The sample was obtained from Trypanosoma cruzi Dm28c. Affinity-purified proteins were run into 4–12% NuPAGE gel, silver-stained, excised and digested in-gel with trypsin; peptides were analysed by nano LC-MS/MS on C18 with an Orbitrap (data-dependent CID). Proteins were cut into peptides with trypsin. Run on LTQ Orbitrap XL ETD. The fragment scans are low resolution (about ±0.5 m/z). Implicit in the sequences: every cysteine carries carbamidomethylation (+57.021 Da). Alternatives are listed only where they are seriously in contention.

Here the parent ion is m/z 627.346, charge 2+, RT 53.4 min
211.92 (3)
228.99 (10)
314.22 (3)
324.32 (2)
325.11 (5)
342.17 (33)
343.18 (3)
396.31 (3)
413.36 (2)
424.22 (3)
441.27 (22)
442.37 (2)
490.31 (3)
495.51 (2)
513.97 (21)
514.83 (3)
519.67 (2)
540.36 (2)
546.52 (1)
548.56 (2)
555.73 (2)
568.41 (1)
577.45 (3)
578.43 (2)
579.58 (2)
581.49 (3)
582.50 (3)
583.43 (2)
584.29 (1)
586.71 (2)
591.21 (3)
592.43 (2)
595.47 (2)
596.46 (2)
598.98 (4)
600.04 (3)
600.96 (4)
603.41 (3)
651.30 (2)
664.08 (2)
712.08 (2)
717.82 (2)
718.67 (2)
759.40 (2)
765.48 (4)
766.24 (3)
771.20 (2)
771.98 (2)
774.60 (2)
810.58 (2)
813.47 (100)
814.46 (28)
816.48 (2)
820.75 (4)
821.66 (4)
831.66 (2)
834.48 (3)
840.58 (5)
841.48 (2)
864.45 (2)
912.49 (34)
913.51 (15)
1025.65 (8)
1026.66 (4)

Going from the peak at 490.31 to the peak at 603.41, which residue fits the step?
Gap 113.10: leucine or isoleucine (L/I), residue mass 113.08.

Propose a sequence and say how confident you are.
NNIVPILEDAR
Confidence: confident

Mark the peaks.
228.99 b2 | 314.22 a3 | 325.11 b3-NH3 | 342.17 b3 | 424.22 b4-NH3 | 441.27 b4 | 442.37 b4+i | 490.31 y4 | 603.41 y5 | 813.47 y7 | 814.46 y7+i | 912.49 y8 | 913.51 y8+i | 1025.65 y9 | 1026.66 y9+i

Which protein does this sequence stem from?
Fibrillarin (TCDM_00499, V5BS95), residues 173 to 183.

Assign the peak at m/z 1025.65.
Ion: y9. m/z: 1025.65. Corresponds to the last 9 residues (IVPILEDAR), charge 1+.

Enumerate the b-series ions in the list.
b2, b3 and b4.

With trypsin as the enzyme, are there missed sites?
The peptide contains none.